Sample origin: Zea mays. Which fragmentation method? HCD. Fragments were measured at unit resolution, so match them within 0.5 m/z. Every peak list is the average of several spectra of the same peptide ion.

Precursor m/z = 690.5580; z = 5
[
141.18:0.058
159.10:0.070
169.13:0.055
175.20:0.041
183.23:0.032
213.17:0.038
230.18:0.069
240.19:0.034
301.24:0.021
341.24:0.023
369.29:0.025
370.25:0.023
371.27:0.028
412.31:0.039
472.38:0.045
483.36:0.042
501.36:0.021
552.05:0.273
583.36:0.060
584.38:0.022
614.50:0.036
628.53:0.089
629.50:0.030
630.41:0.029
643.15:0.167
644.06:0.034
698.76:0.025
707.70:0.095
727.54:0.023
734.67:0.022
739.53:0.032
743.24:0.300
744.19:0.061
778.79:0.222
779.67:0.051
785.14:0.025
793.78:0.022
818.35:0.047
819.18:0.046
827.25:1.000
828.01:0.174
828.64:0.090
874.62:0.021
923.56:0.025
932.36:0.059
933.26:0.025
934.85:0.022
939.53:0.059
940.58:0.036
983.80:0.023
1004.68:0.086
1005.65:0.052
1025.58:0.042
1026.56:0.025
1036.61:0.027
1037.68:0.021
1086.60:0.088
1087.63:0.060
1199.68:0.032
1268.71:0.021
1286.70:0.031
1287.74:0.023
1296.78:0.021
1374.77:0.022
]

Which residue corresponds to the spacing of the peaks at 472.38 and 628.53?
Here the gap is 156.15, a match for arginine (R) with its residue mass of 156.10.

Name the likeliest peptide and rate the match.
TGAASLFLSRPGSEPDPLPAAEGSLFHDRPTVR
Reliability: firm, 99%

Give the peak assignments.
827.25 y15++ | 743.24 y6 or y13++ | 778.79 y14++ | 643.15 y11++ | 707.70 y12++ | 628.53 y5 | 1086.60 b32-H2O+++ or b32-NH3+++ | 1004.68 b10 | 159.10 b2 | 230.18 b3 | 932.36 y17++ | 141.18 b2-H2O | 1005.65 b10 M+1 | 472.38 y4 | 483.36 b6-H2O | 175.20 y1 | 629.50 y5 M+1 | 1374.77 b14 | 301.24 b4 | 501.36 b6

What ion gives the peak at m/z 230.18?
m/z 230.18 is assigned as b3, that is, the first 3 residues (TGA), charge 1+.

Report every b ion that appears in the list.
b2, b3, b4, b6, b10 and b14.

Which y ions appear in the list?
y1, y4, y5, y11, y12, y14, y15 and y17.